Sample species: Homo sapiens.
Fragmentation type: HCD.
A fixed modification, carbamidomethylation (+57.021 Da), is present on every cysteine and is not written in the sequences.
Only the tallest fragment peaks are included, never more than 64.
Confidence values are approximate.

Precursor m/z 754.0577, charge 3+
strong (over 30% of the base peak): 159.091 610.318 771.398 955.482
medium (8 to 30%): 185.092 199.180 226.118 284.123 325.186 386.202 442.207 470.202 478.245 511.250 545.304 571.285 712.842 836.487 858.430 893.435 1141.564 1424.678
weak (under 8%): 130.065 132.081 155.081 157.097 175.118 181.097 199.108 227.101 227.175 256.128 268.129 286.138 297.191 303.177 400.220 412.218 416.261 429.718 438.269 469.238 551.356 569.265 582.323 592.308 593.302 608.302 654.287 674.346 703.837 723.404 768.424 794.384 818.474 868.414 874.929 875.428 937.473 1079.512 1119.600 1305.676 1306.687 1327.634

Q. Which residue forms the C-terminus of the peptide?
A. R = arginine.

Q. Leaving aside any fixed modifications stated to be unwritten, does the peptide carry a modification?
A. No, there is none to report.

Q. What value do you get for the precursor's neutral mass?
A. Applying (m/z − 1.00728) × 3 yields 2259.151 Da.

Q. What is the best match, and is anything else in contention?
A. LIPTSPQVPGEWPSPEELGAR
Match confidence: 0.99

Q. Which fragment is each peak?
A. 155.081 -> internal PG | 157.097 -> internal SP-CO | 159.091 -> imm W | 175.118 -> y1 | 181.097 -> internal PT-H2O | 185.092 -> internal SP | 199.108 -> internal PT | 199.180 -> a2 | 226.118 -> internal PQ | 227.101 -> internal PE | 227.175 -> b2 | 268.129 -> internal PTS-H2O | 284.123 -> internal PGE | 286.138 -> internal PTS | 303.177 -> y3 | 325.186 -> internal PQV | 386.202 -> y7++ | 412.218 -> internal SPQV | 416.261 -> y4 | 429.718 -> y8++ | 469.238 -> y9-H2O++ | 470.202 -> internal PGEW | 478.245 -> y9++ | 511.250 -> internal PTSPQ | 545.304 -> y5 | 571.285 -> y10++ | 608.302 -> internal PQVPGE | 610.318 -> internal PTSPQV | 654.287 -> internal PGEWPS | 674.346 -> y6 | 703.837 -> y13-H2O++ | 712.842 -> y13++ | 771.398 -> y7 | 818.474 -> b8-H2O | 836.487 -> b8 | 858.430 -> y8 | 874.929 -> y16++ | 875.428 -> y16++ M+1 | 937.473 -> y9-H2O | 955.482 -> y9 | 1119.600 -> b11 | 1141.564 -> y10 | 1305.676 -> b12 | 1306.687 -> b12 M+1 | 1327.634 -> y12 | 1424.678 -> y13